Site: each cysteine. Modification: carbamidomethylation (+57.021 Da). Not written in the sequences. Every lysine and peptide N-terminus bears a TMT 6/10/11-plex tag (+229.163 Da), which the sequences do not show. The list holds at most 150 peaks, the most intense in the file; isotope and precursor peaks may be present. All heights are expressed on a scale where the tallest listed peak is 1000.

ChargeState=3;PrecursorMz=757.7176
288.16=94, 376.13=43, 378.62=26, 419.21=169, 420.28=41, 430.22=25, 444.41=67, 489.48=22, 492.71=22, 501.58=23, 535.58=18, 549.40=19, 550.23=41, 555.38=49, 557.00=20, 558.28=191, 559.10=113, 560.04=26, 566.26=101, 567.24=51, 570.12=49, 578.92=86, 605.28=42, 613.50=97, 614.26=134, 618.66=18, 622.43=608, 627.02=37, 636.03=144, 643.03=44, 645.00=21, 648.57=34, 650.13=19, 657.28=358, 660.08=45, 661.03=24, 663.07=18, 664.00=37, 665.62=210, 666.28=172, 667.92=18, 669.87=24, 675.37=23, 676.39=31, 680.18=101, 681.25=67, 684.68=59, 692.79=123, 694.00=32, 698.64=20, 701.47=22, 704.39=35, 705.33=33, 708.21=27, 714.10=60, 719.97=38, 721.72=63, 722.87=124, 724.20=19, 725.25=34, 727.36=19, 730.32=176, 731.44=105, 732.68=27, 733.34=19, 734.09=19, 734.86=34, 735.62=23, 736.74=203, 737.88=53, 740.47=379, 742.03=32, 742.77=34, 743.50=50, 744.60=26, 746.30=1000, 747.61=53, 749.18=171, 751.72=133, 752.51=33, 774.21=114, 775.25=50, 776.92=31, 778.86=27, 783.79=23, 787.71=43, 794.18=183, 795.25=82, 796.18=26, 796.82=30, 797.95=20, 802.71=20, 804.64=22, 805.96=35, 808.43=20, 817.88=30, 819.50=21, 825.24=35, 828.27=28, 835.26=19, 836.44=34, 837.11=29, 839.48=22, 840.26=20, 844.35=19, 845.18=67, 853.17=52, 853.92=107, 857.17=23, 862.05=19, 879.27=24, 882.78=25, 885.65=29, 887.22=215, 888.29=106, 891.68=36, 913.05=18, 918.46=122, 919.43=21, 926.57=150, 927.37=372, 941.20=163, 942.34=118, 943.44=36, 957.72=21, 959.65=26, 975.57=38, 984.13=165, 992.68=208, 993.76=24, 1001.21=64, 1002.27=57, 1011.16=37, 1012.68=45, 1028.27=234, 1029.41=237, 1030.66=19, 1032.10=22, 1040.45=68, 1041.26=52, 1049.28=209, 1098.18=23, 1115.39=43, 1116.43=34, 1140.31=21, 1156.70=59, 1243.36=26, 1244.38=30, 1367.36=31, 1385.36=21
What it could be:
- DTLTNINNQSFNNFMLR [99%]
Mods: only the fixed ones
Formula: C95[13C]4H156N27[15N]O31S
Precursor error: -0.3 ppm
Cleavages seen: 12 of 16
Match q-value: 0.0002
Protein's organism: Mus musculus
Order not fixed by the main ion series: D1-N5
Assigned peaks: 746.30 = a5 | 622.43 = b9^2 | 740.47 = y12-H2O^2 | 927.37 = b14^2 | 657.28 = b10-H2O^2 or b10-NH3^2 | 1028.27 = y8 | 887.22 = b6 | 665.62 = b10^2 | 1049.28 = b16^2 | 992.68 = b15^2 | 558.28 = b8^2 | 794.18 = y6 | 730.32 = b11-H2O^2 | 749.18 = y12^2 | 419.21 = y3 | 941.20 = y7 | 636.03 = y10^2 | 751.72 = p-H2O^3 | 692.79 = y11^2 | 942.34 = y7 isotope | 774.21 = b5 | 888.29 = b6 isotope | 680.18 = y5 | 566.26 = y4 | 288.16 = y2 | 578.92 = y9^2 | 795.25 = y6 isotope | 775.25 = b5 isotope | 1115.39 = b8 | 420.28 = y3 isotope | 1116.43 = b8 isotope

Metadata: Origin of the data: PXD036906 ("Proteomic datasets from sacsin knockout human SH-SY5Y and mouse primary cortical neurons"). Biological source: Mus musculus. Enzyme used for proteolysis: trypsin. Tandem mass spectra were obtained by CID. Low-resolution MS/MS; allow 0.5 m/z on fragment masses.